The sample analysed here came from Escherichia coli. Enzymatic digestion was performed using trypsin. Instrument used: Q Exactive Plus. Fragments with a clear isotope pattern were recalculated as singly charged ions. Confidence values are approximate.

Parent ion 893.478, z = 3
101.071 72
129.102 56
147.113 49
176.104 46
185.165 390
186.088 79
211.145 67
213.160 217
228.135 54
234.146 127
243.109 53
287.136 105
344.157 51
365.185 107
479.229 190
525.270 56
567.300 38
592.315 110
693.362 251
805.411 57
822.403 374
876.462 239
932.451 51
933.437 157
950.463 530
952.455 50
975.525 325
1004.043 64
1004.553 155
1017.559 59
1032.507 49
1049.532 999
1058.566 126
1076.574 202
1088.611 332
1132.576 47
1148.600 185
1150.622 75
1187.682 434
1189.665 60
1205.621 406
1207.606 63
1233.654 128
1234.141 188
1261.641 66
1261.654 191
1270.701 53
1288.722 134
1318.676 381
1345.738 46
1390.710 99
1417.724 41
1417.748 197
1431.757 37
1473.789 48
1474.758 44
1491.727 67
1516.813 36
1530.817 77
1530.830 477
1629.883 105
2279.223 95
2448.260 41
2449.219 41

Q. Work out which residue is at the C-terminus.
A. That is lysine (K).

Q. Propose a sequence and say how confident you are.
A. VLPITIHGDAAVTGQGVVQETLNMSK 0.99

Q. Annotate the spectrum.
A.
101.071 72 imm Q
129.102 56 y(1)-H2O+
147.113 49 y(1)+
176.104 46 ?
185.165 390 a(2)+
186.088 79 internal-GQ
211.145 67 internal-LP
213.160 217 b(2)+
228.135 54 internal-VQ
234.146 127 y(2)+
243.109 53 internal-GQG
287.136 105 internal-TGQ
344.157 51 internal-TGQG
365.185 107 y(3)+
479.229 190 y(4)+
525.270 56 y(9)++
567.300 38 ?
592.315 110 y(5)+
693.362 251 y(6)+
805.411 57 ?
822.403 374 y(7)+
876.462 239 ?
932.451 51 y(8)-H2O+
933.437 157 y(8)-NH3+
950.463 530 y(8)+
952.455 50 ?
975.525 325 ?
1004.043 64 ?
1004.553 155 ?
1017.559 59 ?
1032.507 49 y(9)-NH3+
1049.532 999 y(9)+
1058.566 126 ?
1076.574 202 ?
1088.611 332 b(11)+
1132.576 47 ?
1148.600 185 y(10)+
1150.622 75 ?
1187.682 434 b(12)+
1189.665 60 ?
1205.621 406 y(11)+
1207.606 63 ?
1233.654 128 ?
1234.141 188 ?
1261.641 66 ?
1261.654 191 ?
1270.701 53 ?
1288.722 134 b(13)+
1318.676 381 ?
1345.738 46 b(14)+
1390.710 99 y(13)+
1417.724 41 ?
1417.748 197 ?
1431.757 37 ?
1473.789 48 ?
1474.758 44 ?
1491.727 67 ?
1516.813 36 ?
1530.817 77 ?
1530.830 477 b(16)+
1629.883 105 b(17)+
2279.223 95 ?
2448.260 41 y(24)-H2O+
2449.219 41 y(24)-NH3+

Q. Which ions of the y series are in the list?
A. y1, y2, y3, y4, y5, y6, y7, y8, y9, y10, y11 and y13.